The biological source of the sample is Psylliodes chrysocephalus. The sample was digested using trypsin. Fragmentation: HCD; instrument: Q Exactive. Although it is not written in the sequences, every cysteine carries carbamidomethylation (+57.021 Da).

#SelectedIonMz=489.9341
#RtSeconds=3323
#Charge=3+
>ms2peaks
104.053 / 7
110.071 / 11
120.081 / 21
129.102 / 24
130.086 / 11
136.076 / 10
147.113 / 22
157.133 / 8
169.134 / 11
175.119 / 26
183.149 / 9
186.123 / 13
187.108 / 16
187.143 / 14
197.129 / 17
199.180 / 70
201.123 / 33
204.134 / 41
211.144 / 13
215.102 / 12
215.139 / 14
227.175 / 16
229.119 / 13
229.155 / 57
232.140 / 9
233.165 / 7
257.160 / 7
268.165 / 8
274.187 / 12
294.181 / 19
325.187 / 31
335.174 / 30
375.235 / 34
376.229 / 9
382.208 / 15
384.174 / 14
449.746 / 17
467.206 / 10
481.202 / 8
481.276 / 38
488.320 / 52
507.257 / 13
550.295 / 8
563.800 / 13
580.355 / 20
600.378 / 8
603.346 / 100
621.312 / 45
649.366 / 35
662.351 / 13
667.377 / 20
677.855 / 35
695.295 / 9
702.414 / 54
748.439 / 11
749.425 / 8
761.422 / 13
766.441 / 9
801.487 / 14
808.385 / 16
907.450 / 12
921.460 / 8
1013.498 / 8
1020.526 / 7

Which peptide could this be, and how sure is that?
ILDIDHVDLVMGK
Match probability: 99%

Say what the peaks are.
199.180 a2; 621.312 y11^2+; 204.134 y2; 677.855 y12^2+; 335.174 y3; 129.102 y1-18; 147.113 y1; 449.746 y8^2+; 227.175 b2; 187.108 y2-17; 761.422 y7; 662.351 y6; 563.800 y10^2+; 186.123 y2-18; 507.257 y9^2+; 130.086 y1-17; 110.071 imm. H; 921.460 b8; 481.202 DIDH internal; 104.053 imm. M